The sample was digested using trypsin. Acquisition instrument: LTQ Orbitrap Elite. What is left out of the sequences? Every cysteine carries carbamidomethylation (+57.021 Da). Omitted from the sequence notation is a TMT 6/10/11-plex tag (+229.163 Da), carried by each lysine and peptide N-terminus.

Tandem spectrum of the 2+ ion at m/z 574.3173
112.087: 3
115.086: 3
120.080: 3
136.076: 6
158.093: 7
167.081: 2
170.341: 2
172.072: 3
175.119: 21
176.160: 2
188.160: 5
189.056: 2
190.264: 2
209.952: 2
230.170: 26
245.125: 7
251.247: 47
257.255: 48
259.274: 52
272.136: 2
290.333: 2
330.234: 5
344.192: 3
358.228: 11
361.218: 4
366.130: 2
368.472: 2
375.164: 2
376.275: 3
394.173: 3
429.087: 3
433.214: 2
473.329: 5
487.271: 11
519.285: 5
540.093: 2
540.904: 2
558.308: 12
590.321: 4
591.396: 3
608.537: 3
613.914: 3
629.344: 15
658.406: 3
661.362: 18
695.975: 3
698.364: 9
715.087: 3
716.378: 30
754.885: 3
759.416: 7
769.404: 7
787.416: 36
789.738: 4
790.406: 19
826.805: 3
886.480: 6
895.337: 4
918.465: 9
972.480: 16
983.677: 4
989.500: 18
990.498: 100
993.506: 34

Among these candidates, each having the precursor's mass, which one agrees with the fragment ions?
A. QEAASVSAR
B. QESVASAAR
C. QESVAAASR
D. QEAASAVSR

D; QEAASAVSR.

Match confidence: 0.99
Fragment annotation: imm R-NH3 = 112.087, y1-NH3 = 158.093, y1 = 175.119, cleaved tag = 230.170, y2-NH3 = 245.125, a1 = 330.234, y3-NH3 = 344.192, b1 = 358.228, y3 = 361.218, b2 = 487.271, y5 = 519.285, b3 = 558.308, y6 = 590.321, b4 = 629.344, y7 = 661.362, b5-H2O = 698.364, b5 = 716.378, a6 = 759.416, b6-H2O = 769.404, b6 = 787.416, y8 = 790.406, b7 = 886.480